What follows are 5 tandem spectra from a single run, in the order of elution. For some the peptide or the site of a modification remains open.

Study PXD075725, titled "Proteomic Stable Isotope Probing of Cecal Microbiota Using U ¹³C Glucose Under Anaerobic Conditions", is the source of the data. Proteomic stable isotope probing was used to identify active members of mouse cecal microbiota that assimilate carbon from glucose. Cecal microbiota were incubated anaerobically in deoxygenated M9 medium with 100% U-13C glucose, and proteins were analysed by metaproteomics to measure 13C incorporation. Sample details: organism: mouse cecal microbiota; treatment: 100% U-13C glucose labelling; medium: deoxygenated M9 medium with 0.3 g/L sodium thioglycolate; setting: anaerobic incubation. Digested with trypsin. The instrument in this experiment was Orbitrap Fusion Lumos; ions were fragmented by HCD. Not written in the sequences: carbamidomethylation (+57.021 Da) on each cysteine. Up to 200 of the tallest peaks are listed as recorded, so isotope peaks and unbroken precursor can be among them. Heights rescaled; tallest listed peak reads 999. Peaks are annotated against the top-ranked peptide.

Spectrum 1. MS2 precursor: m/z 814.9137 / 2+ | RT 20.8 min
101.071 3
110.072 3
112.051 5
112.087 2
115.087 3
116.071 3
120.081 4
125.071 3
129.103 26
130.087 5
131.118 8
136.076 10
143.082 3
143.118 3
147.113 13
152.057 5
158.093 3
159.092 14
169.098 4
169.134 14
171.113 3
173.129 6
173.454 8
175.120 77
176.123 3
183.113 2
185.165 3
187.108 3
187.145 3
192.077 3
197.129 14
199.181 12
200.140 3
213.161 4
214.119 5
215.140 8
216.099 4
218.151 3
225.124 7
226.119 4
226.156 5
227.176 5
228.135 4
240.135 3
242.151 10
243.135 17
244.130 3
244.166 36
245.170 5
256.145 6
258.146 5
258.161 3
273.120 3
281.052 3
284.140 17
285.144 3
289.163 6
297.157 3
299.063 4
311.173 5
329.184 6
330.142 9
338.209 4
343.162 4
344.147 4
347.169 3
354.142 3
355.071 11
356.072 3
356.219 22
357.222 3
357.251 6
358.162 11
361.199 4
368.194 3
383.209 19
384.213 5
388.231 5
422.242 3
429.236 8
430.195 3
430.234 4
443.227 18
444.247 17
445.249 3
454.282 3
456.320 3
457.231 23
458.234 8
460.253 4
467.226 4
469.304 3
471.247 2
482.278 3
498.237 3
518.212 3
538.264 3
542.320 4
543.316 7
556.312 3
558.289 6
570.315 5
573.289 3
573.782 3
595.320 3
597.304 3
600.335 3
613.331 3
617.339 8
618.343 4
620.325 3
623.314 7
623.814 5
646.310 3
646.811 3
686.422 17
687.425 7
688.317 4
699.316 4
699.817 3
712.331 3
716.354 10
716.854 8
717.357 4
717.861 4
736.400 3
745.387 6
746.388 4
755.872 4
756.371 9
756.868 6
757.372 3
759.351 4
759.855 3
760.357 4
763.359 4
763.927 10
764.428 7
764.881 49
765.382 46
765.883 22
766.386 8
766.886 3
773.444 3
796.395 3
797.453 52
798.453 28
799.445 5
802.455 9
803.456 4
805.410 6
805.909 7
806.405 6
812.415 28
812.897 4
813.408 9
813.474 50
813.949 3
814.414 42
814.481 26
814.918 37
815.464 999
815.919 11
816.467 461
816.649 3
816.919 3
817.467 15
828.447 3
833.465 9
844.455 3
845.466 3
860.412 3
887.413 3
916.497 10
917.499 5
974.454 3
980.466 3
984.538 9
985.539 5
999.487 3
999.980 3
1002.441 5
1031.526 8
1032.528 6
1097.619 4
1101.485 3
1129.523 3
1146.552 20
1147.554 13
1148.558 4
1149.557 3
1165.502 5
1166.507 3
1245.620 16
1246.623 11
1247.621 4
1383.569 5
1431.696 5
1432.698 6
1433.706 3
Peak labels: 175.12 -> y1; 289.16 -> y2; 388.23 -> y3; 617.34 -> y5; 802.46 -> y7; 916.50 -> y8; 1031.53 -> y9; 1146.55 -> y10; 573.78 -> y10^2; 1245.62 -> y11; 623.31 -> y11^2; 1431.70 -> y12; 716.35 -> y12^2; 764.88 -> y13^2; 197.13 -> b2; 383.21 -> b3; 482.28 -> b4; 597.30 -> b5; 712.33 -> b6; 158.09 -> y1-17; 1129.52 -> y10-17; 755.87 -> y13-18^2; 756.37 -> y13-17^2; 169.13 -> a2; 454.28 -> a4; 805.41 -> p-18^2; 805.91 -> p-17^2; 814.41 -> p^2; 311.17 -> internal-TQV-18; 329.18 -> internal-TQV; 443.23 -> internal-TQVN; 498.24 -> internal-PWVD; 101.07 -> immonium Q; 112.09 -> immonium R-17; 159.09 -> immonium W; 176.12 -> y1 isotope; 384.21 -> b3 isotope; 618.34 -> y5 isotope; 623.81 -> y11^2 isotope; 716.85 -> y12^2 isotope; 717.36 -> y12^2 2nd isotope; 717.86 -> y12^2 3rd isotope; 756.87 -> y13-17^2 isotope; 757.37 -> y13-17^2 2nd isotope; 765.38 -> y13^2 isotope; 765.88 -> y13^2 2nd isotope; 766.39 -> y13^2 3rd isotope; 803.46 -> y7 isotope; 806.41 -> p-17^2 isotope; 814.92 -> p^2 isotope; 917.50 -> y8 isotope; 1032.53 -> y9 isotope; 1147.55 -> y10 isotope; 1148.56 -> y10 2nd isotope; 1149.56 -> y10 3rd isotope; 1246.62 -> y11 isotope; 1247.62 -> y11 2nd isotope; 1432.70 -> y12 isotope; 1433.71 -> y12 2nd isotope
Assignment: VPWVDDNGKTQVNR as its M+1 isotope (confidence 0.99)

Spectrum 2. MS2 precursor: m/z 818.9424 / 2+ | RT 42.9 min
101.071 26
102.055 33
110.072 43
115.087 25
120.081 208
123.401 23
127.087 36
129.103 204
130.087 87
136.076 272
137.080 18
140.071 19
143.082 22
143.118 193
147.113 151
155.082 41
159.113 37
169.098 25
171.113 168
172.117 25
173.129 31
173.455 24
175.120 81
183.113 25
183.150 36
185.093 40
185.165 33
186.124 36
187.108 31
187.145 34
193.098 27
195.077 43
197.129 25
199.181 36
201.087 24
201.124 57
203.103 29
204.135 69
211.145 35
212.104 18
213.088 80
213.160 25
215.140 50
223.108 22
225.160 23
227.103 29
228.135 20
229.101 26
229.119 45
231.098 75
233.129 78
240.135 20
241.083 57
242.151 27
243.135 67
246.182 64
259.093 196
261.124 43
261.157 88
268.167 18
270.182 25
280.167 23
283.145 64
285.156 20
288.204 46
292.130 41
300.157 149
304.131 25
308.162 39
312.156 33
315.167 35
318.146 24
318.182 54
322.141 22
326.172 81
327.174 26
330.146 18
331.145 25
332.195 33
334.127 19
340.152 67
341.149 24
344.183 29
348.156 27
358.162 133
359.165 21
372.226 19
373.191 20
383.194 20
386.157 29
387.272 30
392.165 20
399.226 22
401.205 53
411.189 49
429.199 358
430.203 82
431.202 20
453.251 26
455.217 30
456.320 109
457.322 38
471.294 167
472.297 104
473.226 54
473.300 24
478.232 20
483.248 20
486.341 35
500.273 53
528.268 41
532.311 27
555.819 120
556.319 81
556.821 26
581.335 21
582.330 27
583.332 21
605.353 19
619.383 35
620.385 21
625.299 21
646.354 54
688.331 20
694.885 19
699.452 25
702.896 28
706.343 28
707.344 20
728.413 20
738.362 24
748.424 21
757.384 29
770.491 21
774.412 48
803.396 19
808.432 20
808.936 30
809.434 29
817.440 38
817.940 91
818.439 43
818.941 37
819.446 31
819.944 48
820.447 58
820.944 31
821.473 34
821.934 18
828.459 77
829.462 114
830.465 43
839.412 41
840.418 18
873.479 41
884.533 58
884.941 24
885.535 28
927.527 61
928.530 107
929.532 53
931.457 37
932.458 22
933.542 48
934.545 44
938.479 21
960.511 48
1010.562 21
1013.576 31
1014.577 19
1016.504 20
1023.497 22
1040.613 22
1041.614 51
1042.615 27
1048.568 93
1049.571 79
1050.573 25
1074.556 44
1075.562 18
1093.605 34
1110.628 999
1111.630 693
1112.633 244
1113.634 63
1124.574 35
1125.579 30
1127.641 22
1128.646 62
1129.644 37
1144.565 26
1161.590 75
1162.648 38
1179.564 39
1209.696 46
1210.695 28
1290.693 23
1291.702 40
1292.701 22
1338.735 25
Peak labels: 147.11 -> y1; 246.18 -> y2; 456.32 -> y4; 619.38 -> y5; 748.42 -> y6; 933.54 -> y8; 1048.57 -> y9; 581.34 -> y10^2; 1290.69 -> y11; 231.10 -> b2; 344.18 -> b3; 473.23 -> b4; 129.10 -> y1-18; 130.09 -> y1-17; 213.09 -> b2-18; 326.17 -> b3-18; 455.22 -> b4-18; 102.06 -> a1; 203.10 -> a2; 808.43 -> p-18^2; 817.44 -> p^2; 136.08 -> immonium Y; 137.08 -> immonium Y isotope; 327.17 -> b3-18 isotope; 457.32 -> y4 isotope; 620.39 -> y5 isotope; 808.94 -> p-18^2 isotope; 809.43 -> p-18^2 2nd isotope; 817.94 -> p^2 isotope; 818.44 -> p^2 2nd isotope; 818.94 -> p^2 3rd isotope; 934.55 -> y8 isotope; 1049.57 -> y9 isotope; 1050.57 -> y9 2nd isotope; 1291.70 -> y11 isotope; 1292.70 -> y11 2nd isotope
Assignment: ETIEIDGKEYPLVK as its M+3 isotope (confidence 0.99)

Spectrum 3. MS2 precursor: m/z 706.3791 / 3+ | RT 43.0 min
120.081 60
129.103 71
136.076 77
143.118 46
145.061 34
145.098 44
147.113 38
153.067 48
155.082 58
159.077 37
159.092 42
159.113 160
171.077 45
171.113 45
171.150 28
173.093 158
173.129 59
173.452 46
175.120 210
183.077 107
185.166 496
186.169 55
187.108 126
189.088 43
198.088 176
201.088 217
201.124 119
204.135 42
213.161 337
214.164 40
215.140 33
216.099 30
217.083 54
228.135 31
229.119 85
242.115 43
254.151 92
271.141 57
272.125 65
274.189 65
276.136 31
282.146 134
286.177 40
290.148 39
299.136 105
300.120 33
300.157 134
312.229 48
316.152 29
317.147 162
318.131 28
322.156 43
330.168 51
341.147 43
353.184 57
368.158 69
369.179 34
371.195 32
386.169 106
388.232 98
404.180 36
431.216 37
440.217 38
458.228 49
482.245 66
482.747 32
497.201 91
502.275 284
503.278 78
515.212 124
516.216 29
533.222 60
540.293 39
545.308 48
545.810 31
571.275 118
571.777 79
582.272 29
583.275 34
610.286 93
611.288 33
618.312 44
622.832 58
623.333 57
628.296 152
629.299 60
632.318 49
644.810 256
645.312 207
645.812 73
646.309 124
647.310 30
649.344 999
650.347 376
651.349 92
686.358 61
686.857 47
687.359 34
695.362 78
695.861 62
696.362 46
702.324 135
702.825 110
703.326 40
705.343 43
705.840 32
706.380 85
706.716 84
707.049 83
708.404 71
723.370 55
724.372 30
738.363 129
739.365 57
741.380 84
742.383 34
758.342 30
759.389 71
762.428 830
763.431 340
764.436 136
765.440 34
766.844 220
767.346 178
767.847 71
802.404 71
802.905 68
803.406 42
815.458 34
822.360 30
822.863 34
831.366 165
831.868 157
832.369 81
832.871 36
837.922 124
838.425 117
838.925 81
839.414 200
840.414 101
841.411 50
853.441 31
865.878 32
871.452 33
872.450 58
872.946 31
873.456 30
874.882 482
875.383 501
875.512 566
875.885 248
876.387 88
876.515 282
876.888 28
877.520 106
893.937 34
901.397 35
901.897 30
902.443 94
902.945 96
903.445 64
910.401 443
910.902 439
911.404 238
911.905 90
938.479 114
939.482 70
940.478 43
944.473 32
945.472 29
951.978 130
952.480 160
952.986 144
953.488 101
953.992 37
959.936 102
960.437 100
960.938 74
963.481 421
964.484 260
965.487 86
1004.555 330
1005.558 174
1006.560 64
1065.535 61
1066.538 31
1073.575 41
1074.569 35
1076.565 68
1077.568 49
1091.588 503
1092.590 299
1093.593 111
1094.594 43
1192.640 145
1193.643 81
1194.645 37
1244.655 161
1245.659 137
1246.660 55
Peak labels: 147.11 -> y1; 204.14 -> y2; 963.48 -> y8; 482.25 -> y8^2; 1076.57 -> y9; 1244.66 -> y11; 622.83 -> y11^2; 723.37 -> y13^2; 802.40 -> y15^2; 837.92 -> y16^2; 902.44 -> y17^2; 951.98 -> y18^2; 213.16 -> b2; 312.23 -> b3; 871.45 -> b9; 129.10 -> y1-18; 187.11 -> y2-17; 316.15 -> y3-17; 893.94 -> y17-17^2; 853.44 -> b9-18; 185.17 -> a2; 120.08 -> immonium F; 186.17 -> a2 isotope; 214.16 -> b2 isotope; 482.75 -> y8^2 isotope; 623.33 -> y11^2 isotope; 802.91 -> y15^2 isotope; 803.41 -> y15^2 2nd isotope; 838.43 -> y16^2 isotope; 838.93 -> y16^2 2nd isotope; 872.45 -> b9 isotope; 873.46 -> b9 2nd isotope; 902.95 -> y17^2 isotope; 903.45 -> y17^2 2nd isotope; 952.48 -> y18^2 isotope; 952.99 -> y18^2 2nd isotope; 953.49 -> y18^2 3rd isotope; 964.48 -> y8 isotope; 965.49 -> y8 2nd isotope; 1077.57 -> y9 isotope; 1245.66 -> y11 isotope; 1246.66 -> y11 2nd isotope
Assignment: IVVEASASNPALPFEEKEGK as its M+2 isotope (confidence 0.90)

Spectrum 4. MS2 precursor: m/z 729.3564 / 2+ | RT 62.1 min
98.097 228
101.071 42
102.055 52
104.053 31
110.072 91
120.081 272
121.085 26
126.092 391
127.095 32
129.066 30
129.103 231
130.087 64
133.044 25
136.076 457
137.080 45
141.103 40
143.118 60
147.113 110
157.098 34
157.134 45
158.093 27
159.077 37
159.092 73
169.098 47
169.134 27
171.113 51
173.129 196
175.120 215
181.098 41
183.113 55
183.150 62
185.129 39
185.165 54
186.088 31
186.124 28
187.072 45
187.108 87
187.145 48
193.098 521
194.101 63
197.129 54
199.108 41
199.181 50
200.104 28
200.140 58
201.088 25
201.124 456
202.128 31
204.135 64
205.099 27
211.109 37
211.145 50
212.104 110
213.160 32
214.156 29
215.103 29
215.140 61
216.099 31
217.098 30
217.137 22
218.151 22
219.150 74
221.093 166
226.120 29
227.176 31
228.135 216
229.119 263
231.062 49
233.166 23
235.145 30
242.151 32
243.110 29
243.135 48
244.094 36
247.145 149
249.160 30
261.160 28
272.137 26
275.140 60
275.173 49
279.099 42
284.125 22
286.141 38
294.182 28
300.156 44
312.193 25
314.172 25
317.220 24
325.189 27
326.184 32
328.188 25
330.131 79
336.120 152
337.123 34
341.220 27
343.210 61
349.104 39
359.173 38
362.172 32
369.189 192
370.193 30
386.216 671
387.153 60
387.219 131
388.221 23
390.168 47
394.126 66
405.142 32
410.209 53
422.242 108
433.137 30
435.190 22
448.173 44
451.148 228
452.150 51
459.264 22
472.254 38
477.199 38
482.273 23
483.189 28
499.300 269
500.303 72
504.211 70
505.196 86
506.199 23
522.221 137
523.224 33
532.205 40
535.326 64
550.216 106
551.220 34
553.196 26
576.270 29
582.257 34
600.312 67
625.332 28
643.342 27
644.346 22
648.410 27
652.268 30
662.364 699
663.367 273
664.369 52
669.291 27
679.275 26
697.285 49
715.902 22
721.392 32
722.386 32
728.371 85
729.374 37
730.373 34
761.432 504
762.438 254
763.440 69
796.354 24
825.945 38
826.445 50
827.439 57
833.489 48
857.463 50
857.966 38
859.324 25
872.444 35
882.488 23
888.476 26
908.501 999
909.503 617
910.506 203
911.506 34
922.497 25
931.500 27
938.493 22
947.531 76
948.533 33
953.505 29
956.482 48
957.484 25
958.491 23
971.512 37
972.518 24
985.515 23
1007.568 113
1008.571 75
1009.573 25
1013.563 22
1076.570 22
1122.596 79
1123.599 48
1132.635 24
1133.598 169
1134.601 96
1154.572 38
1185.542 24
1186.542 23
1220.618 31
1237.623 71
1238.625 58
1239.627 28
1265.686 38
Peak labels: no ion series assigned
Assignment: no peptide assigned

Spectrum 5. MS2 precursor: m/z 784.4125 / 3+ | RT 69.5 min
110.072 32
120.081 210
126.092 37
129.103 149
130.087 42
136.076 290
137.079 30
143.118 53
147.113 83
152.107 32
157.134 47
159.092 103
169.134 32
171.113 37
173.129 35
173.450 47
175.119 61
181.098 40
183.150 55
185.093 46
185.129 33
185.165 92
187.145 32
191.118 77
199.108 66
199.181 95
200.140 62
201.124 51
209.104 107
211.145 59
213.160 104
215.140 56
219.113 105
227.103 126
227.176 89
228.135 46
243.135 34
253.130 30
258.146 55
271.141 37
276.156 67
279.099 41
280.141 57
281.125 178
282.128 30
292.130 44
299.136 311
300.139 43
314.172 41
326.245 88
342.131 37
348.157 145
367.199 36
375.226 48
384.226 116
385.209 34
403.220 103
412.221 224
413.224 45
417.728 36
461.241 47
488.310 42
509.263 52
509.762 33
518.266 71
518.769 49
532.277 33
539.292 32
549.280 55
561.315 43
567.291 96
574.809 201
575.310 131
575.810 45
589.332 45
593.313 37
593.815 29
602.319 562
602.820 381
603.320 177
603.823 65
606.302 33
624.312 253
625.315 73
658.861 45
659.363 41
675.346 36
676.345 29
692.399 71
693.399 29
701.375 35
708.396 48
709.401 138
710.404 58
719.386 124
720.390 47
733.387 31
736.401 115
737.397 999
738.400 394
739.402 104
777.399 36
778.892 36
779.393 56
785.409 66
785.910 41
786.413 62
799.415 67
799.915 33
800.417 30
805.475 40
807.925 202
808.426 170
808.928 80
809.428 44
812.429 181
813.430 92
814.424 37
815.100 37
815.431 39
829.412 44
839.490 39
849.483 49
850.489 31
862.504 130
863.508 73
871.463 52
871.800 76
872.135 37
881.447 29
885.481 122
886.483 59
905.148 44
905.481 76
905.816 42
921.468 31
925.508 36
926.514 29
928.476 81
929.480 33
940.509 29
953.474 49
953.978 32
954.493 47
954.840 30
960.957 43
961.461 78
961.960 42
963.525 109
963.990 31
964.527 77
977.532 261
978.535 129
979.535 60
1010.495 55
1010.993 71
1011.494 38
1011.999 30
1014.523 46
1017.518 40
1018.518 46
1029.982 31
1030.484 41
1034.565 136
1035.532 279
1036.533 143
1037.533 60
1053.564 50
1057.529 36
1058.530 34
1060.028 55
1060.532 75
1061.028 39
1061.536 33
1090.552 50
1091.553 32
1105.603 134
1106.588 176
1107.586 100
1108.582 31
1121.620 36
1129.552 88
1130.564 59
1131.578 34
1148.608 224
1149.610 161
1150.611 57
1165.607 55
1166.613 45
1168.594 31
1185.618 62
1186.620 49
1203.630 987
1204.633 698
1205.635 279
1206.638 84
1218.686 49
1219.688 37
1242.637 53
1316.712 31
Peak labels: 147.11 -> y1; 276.16 -> y2; 375.23 -> y3; 488.31 -> y4; 692.40 -> y6; 862.50 -> y8; 977.53 -> y9; 1203.63 -> y11; 602.32 -> y11^2; 1316.71 -> y12; 658.86 -> y12^2; 807.93 -> y15^2; 209.10 -> b2; 280.14 -> b3; 567.29 -> b6; 624.31 -> b7; 737.40 -> b8; 417.73 -> b9^2; 461.24 -> b10^2; 1035.53 -> b11; 518.27 -> b11^2; 1148.61 -> b12; 574.81 -> b12^2; 129.10 -> y1-18; 130.09 -> y1-17; 258.15 -> y2-18; 1185.62 -> y11-18; 593.31 -> y11-18^2; 799.42 -> y15-17^2; 549.28 -> b6-18; 606.30 -> b7-18; 719.39 -> b8-18; 1017.52 -> b11-18; 509.26 -> b11-18^2; 539.29 -> a6; 709.40 -> a8; 143.12 -> internal-GI-28; 171.11 -> internal-GI; 173.13 -> internal-TV-28; 183.15 -> internal-IP-28; 185.09 -> internal-PS; 185.17 -> internal-LV-28; 199.11 -> internal-PE-28; 200.14 -> internal-NL-28; 201.12 -> internal-TV; 211.15 -> internal-IP; 213.16 -> internal-LV; 227.10 -> internal-PE; 228.14 -> internal-NL; 281.13 -> internal-PSN-18; 299.14 -> internal-PSN; 342.13 -> internal-PEN[Deamidated]; 412.22 -> internal-IPSN; 110.07 -> immonium H; 120.08 -> immonium F; 282.13 -> internal-PSN-18 isotope; 300.14 -> internal-PSN isotope; 413.22 -> internal-IPSN isotope; 509.76 -> b11-18^2 isotope; 518.77 -> b11^2 isotope; 575.31 -> b12^2 isotope; 575.81 -> b12^2 2nd isotope; 593.82 -> y11-18^2 isotope; 602.82 -> y11^2 isotope; 603.32 -> y11^2 2nd isotope; 603.82 -> y11^2 3rd isotope; 625.32 -> b7 isotope; 659.36 -> y12^2 isotope; 693.40 -> y6 isotope; 710.40 -> a8 isotope; 720.39 -> b8-18 isotope; 738.40 -> b8 isotope; 739.40 -> b8 2nd isotope; 799.92 -> y15-17^2 isotope; 800.42 -> y15-17^2 2nd isotope; 808.43 -> y15^2 isotope; 808.93 -> y15^2 2nd isotope; 809.43 -> y15^2 3rd isotope; 863.51 -> y8 isotope; 978.54 -> y9 isotope; 979.54 -> y9 2nd isotope; 1018.52 -> b11-18 isotope; 1036.53 -> b11 isotope; 1037.53 -> b11 2nd isotope; 1149.61 -> b12 isotope; 1150.61 -> b12 2nd isotope; 1186.62 -> y11-18 isotope; 1204.63 -> y11 isotope; 1205.64 -> y11 2nd isotope; 1206.64 -> y11 3rd isotope
Assignment: AHASTVGIPSNLPEN[Deamidated]GLGFLVEK (confidence 0.99)